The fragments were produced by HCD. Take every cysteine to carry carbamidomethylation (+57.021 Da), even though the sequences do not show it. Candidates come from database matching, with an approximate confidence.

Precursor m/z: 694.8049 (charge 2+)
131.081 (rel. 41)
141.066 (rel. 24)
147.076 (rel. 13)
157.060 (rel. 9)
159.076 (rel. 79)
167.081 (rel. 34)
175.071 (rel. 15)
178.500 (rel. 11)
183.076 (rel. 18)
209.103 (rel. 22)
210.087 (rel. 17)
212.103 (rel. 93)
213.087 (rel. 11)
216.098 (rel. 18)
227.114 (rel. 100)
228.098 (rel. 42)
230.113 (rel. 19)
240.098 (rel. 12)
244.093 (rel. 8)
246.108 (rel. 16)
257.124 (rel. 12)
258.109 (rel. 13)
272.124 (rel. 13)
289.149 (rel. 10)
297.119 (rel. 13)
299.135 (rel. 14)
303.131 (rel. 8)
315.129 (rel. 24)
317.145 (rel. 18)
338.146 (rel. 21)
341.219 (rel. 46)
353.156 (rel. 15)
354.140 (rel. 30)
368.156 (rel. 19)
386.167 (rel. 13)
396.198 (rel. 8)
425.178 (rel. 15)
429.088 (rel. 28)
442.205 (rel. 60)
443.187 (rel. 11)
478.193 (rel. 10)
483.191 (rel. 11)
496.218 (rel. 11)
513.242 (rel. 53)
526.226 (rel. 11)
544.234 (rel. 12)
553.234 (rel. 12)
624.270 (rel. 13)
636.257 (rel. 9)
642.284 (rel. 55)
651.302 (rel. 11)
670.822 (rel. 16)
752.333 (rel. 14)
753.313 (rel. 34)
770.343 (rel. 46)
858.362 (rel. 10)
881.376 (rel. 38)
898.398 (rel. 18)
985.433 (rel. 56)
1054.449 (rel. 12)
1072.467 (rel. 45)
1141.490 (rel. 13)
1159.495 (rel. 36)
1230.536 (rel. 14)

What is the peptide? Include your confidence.
ASASSSQQQ(+0.98)ASQHA
Estimated confidence: 98%

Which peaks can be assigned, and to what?
| m/z | ion |
|---|---|
| 131.081 | a2 |
| 141.066 | b2-H2O |
| 147.076 | internal SS-CO |
| 157.060 | internal SS-H2O |
| 159.076 | b2 |
| 175.071 | internal SS |
| 209.103 | y2-H2O |
| 212.103 | b3-H2O |
| 216.098 | internal SQ |
| 227.114 | y2 |
| 228.098 | internal SAS-H2O |
| 230.113 | b3 |
| 246.108 | internal SAS |
| 257.124 | internal QQ |
| 258.109 | internal QQ(+0.98) |
| 289.149 | a4 |
| 299.135 | b4-H2O |
| 303.131 | internal SSQ |
| 317.145 | b4 |
| 338.146 | y3-NH3 |
| 353.156 | internal SQH |
| 386.167 | b5-H2O |
| 425.178 | y4-NH3 |
| 442.205 | y4 |
| 496.218 | y5-NH3 |
| 513.242 | y5 |
| 624.270 | y6-H2O |
| 642.284 | y6 |
| 752.333 | y7-H2O |
| 753.313 | y7-NH3 |
| 770.343 | y7 |
| 858.362 | b9-H2O |
| 881.376 | y8-NH3 |
| 898.398 | y8 |
| 985.433 | y9 |
| 1054.449 | y10-H2O |
| 1072.467 | y10 |
| 1141.490 | y11-H2O |
| 1159.495 | y11 |
| 1230.536 | y12 |

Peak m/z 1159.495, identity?
Assignment for m/z 1159.495: y11, i.e. the last 11 residues (SSSQQQASQHA), charge 1+.